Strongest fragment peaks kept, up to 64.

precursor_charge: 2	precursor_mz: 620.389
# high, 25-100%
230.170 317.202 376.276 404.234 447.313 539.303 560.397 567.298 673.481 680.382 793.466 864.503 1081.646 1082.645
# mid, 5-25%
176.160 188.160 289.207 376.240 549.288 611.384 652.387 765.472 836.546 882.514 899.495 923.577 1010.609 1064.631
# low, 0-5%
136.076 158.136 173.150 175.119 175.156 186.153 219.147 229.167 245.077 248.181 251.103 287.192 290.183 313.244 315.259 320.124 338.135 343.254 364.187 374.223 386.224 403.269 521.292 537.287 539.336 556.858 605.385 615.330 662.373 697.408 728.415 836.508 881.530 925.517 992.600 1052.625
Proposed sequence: (tmt)-SSYLLAK(tmt)
Conf.: 99%
Modifications: a TMT 6/10/11-plex tag on the N-terminus and a TMT 6/10/11-plex tag on K7; Molecular formula: C52[13C]8H100N10[15N]2O15; Calculated monoisotopic mass: 1238.7640 Da; Share of listed intensity explained: 73%; Cleavages seen: 6 of 6; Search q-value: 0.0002; Neutral mass: 1238.763 Da
Assigned peaks:
- Y immonium, 136.076
- whole tag, 230.170
- internal SY, 251.103
- a1+, 289.207
- b1+, 317.202
- internal SYL, 364.187
- a2+, 376.240
- y1+, 376.276
- b2-H2O+, 386.224
- b2+, 404.234
- y2+, 447.313
- a3+, 539.303
- b3-H2O+, 549.288
- y3+, 560.397
- b3+, 567.298
- precursor-H2O++, 611.384
- a4+, 652.387
- b4-H2O+, 662.373
- y4+, 673.481
- b4+, 680.382
- a5+, 765.472
- b5+, 793.466
- a6+, 836.508
- y5+, 836.546
- b6+, 864.503
- y6+, 923.577

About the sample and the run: The sample originates from Drosophila melanogaster. Recorded for this sample: run type: fraction series; strain: w1118; material: thorax (skeletal muscle), male; mixed conditions: age 1 week and 8 weeks; fraction: 8. Enzyme used for proteolysis: trypsin. Setup: Orbitrap Fusion, HCD.